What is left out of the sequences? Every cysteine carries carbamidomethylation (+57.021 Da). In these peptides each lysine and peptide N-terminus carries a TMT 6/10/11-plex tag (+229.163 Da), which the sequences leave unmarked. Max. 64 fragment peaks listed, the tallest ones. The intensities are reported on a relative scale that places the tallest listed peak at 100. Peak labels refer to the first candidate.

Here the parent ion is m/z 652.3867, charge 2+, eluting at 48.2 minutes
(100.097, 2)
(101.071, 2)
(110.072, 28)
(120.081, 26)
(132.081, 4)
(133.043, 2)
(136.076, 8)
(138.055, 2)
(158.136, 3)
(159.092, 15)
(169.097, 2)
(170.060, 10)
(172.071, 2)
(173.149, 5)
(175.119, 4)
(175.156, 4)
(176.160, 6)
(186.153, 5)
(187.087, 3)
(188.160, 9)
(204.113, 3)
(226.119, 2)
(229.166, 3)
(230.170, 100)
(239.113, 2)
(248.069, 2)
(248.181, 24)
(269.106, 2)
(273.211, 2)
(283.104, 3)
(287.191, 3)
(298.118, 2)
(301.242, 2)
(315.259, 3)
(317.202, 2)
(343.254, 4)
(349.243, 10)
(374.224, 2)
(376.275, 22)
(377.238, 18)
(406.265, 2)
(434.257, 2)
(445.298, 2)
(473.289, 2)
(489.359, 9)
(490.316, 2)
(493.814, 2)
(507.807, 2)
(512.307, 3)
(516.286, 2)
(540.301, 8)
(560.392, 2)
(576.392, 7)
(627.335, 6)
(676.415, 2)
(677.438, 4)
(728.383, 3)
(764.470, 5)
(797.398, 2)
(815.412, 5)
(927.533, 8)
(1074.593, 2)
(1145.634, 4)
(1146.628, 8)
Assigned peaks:
* 376.28 = y1+
* 489.36 = y2+
* 576.39 = y3+
* 677.44 = y4+
* 764.47 = y5+
* 927.53 = y6+
* 377.24 = b1+
* 540.30 = b2+
* 627.34 = b3+
* 728.38 = b4+
* 815.41 = b5+
* 374.22 = y5-NH3++
* 797.40 = b5-H2O+
* 349.24 = a1+
* 512.31 = a2+
* 120.08 = imm. F
* 136.08 = imm. Y
* 230.17 = tag ion
Shortlist:
1. FYSTSLK: firm
Mods: only the fixed ones
Share of listed intensity explained: 55%
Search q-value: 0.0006

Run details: The analysed material came from Homo sapiens. Conditions of this sample: run type: fraction series; material: corneal stroma tissue (surgical lenticule); clinical group: myopia; tmt channels: low myopia (3 pools) and high myopia (3 pools); fraction: fraction 14. Protease used: trypsin. Measured on Q Exactive (HCD).